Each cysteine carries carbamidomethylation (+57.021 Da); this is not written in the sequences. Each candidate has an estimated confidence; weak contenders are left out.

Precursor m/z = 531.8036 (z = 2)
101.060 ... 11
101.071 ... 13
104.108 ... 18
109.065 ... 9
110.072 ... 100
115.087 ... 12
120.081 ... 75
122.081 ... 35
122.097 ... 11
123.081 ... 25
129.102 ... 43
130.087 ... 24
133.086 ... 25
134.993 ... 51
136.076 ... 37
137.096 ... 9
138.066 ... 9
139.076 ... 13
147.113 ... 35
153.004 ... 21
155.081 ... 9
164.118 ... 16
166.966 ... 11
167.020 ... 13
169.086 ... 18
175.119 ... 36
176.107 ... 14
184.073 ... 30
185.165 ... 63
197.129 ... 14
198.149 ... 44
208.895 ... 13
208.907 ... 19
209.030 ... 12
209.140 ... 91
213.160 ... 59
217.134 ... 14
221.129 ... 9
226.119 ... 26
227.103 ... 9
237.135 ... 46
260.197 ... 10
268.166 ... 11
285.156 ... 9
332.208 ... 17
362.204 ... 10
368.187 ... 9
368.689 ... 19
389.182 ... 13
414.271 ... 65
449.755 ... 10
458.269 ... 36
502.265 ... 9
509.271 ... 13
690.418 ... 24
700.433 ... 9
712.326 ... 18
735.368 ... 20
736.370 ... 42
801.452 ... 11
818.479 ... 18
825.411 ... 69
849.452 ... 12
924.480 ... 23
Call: FPQYLPGIK
Confidence: 99%
Alternative assignments: n/a
Modified residues: none
Molecular formula: C53H79N11O12
Calculated monoisotopic mass: 1061.5910 Da
Error: +1.6 ppm
Intensity explained: 28%
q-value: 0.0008
Measured neutral mass: 1061.593 Da
Order taken from the database: Y4-L5, P6-G7
Peak assignments: {"Imm-Q": 101.071, "Imm-F": 120.081, "y(1)-H2O": 129.102, "y(1)-NH3": 130.087, "Imm-Y": 136.076, "y(1)": 147.113, "a(2)": 217.134, "y(2)": 260.197, "internal LPG": 268.166, "internal PQY": 389.182, "y(4)": 414.271, "y(8)-NH3²⁺": 449.755, "y(8)²⁺": 458.269, "internal PQYL": 502.265, "y(6)": 690.418, "y(7)-NH3": 801.452, "y(7)": 818.479}

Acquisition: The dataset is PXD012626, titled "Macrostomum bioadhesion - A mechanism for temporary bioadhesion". Derived from Macrostomum lignano. Sample conditions: strain: DV1. Proteolytic enzyme: trypsin. These are HCD spectra acquired on Q Exactive.